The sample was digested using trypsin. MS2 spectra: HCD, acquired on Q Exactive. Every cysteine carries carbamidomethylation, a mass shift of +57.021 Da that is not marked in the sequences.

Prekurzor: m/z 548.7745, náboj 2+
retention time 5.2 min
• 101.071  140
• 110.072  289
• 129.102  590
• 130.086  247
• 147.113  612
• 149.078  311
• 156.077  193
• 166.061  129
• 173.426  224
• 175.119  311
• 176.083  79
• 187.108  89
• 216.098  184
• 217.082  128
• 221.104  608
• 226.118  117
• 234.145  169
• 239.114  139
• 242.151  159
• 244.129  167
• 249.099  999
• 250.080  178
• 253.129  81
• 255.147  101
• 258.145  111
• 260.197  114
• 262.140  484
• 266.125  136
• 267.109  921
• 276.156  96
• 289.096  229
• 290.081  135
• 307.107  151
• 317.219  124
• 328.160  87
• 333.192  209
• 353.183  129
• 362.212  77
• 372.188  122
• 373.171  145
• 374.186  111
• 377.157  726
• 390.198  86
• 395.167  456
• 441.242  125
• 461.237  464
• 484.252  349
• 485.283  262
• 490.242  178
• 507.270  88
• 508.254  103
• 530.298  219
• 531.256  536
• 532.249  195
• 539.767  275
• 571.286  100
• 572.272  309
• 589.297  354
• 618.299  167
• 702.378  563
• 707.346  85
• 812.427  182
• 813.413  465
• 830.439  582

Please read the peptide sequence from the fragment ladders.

The precursor has m/z 548.7745 and charge 2+, which gives a neutral mass of 1095.534 Da.

y fragments, read from the C-terminus, starting with one water and one proton (19.018):
y1 147.113: +128.095 = K
y2 262.140: +115.027 = D
y3 390.198: +128.058 = Q
y4 461.237: +71.039 = A
y5 589.297: +128.060 = Q
y6 702.378: +113.081 = L/I
y7 830.439: +128.061 = Q
Intact peptide (MH+) less the final y ion: 266.10 = a gap, perhaps E + H

The b ions, taken from the N-terminus, build up from a proton (1.007):
b2 267.109: +266.102 = a gap, perhaps E + H
b3 395.167: +128.058 = Q
b4 508.254: +113.087 = L/I
b6 707.346: +199.092 = a gap, perhaps A + Q
What remains between the final b ion and the whole peptide (MH+, less water)? 371.19 = residues left unassigned

The steps fix (266.102 Da)QLQAQDK, where a mass stands for residues that they leave open. L stands for leucine or isoleucine, which have the same mass.

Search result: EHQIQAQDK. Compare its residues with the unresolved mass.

266.102 Da is EH, whose residues add up to 266.102.
Total: 1095.531 Da calculated, 1095.534 Da from the precursor.

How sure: firm, 99%
Fragment ions: 101.071 immonium Q; 110.072 immonium H; 129.102 y1-H2O; 130.086 y1-NH3; 147.113 y1; 239.114 a2; 242.151 int QI; 244.129 y2-H2O; 249.099 b2-H2O; 262.140 y2; 266.125 int HQ; 267.109 b2; 328.160 int QAQ; 372.188 y3-H2O; 373.171 y3-NH3; 377.157 b3-H2O; 390.198 y3; 395.167 b3; 461.237 y4; 484.252 y8^2+; 490.242 b4-H2O; 507.270 int HQIQ; 508.254 b4; 539.767 p-H2O^2+; 571.286 y5-H2O; 572.272 y5-NH3; 589.297 y5; 618.299 b5-H2O; 702.378 y6; 707.346 b6; 812.427 y7-H2O; 813.413 y7-NH3; 830.439 y7